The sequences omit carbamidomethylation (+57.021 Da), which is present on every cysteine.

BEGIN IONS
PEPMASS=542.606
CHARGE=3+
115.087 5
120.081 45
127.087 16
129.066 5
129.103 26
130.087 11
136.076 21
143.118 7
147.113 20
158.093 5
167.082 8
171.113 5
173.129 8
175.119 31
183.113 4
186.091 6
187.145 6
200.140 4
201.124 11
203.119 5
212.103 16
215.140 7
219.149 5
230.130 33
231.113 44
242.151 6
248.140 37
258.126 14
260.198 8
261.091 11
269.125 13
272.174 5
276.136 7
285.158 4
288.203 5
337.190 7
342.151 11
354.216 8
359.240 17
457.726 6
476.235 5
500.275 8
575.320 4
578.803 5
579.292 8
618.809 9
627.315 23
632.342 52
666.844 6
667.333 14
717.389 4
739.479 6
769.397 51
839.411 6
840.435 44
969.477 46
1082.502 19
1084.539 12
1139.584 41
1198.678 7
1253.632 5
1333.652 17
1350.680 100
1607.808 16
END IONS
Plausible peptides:
- QFPNGIEAHGTDALR (99%)
Mods: none
Share of listed intensity explained: 61%
Protein match: Valine--tRNA ligase (valS, A0AB37VKY5)
Organism: Enterobacter cloacae
Measured neutral mass: 1624.796 Da
What each peak is: y13 at 1350.680, y6 at 632.342, y7 at 769.397, y9 at 969.477, immonium F at 120.081, y8 at 840.435, y11 at 1139.584, a2 at 248.140, y1 at 175.119, y12++ at 627.315, y13-NH3 at 1333.652, y3 at 359.240, int. PN at 212.103, y13-NH3++ at 667.333, b2-H2O at 258.126, int. PNG at 269.125, y12-NH3++ at 618.809, b2 at 276.136, int. GI-CO at 143.118, b8-H2O at 839.411, y13-H2O++ at 666.844, y12 at 1253.632, y2 at 288.203, y9-H2O++ at 476.235, int. GI at 171.113, y1-NH3 at 158.093, int. NGI at 285.158, y5 at 575.320

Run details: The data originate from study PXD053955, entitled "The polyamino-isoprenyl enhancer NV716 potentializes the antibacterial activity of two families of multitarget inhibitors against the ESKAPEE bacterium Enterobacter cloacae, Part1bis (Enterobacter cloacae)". Organism: Enterobacter cloacae. Proteins were digested with trypsin. For these measurements the instrument was Q Exactive Plus. Fragment peaks have been charge-reduced to 1+ wherever their charge could be determined.